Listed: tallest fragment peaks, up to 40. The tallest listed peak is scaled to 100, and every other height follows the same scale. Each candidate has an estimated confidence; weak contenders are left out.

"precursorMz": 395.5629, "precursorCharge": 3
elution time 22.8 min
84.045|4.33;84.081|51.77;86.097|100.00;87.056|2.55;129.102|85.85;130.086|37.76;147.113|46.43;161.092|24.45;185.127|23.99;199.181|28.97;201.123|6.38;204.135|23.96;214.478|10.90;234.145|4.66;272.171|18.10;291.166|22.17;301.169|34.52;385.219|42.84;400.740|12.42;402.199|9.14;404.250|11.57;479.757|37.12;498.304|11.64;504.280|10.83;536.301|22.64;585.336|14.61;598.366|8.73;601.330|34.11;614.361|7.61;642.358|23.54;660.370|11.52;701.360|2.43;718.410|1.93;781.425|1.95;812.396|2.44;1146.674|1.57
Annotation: 147.113 [y1 +K]; 234.145 [y2 +S]; 291.166 [y3 +G]; 701.360 [y7]; 479.757 [y9^2+ +TR]; 536.301 [y10^2+ +L]; 598.366 [b5]; 129.102 [y1-18]; 130.086 [y1-17]; 402.199 [y4-17]; 199.181 [a2]; 84.045 [immonium Q-17]; 84.081 [immonium K-17]; 86.097 [immonium L/I]; 87.056 [immonium N]
Proposed peptides:
  LLTRNPAQGSK | almost certain, 99%
Molecular formula: C50H89N17O16 | Explained intensity: 58% | Bonds covered: 7 of 10 | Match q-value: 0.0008 | Protein's organism: Mus musculus | Measured neutral mass: 1183.667 Da | Order not fixed by the main ion series: T3-R4, P6-Q8

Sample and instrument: The sample is from Mus musculus. Sample details: material: nuclear extract; extract: GFP-trap immunoprecipitate. Proteins were proteolysed with trypsin. Acquisition details: instrument Q Exactive HF-X, fragmentation HCD.